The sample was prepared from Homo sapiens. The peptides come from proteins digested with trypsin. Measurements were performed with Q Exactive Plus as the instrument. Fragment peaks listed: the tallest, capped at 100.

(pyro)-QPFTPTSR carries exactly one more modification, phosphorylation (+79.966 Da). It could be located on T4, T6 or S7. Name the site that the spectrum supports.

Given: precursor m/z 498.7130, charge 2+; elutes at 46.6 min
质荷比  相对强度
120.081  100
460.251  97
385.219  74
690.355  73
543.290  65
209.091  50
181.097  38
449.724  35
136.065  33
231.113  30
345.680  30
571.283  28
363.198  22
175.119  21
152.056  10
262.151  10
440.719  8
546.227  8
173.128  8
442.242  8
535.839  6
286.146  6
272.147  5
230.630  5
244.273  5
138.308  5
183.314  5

Looking at y4++ at 230.630, y3 at 363.198 and y4 at 460.251, the match is with T4, not with T6. T4, not S7, is consistent with y2 at 262.151, y3 at 363.198 and y4 at 460.251. The answer is T4, corresponding to (pyro)-QPFT(ph)PTSR.

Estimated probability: 0.99
Peak labels:
m/z 120.081: Imm-F
m/z 175.119: y1
m/z 181.097: a2
m/z 209.091: b2
m/z 230.630: y4++
m/z 262.151: y2
m/z 272.147: y5-H3PO4++
m/z 345.680: y6-H3PO4++
m/z 363.198: y3
m/z 442.242: y4-H2O
m/z 449.724: precursor-H3PO4++
m/z 460.251: y4
m/z 543.290: y5-H3PO4
m/z 690.355: y6-H3PO4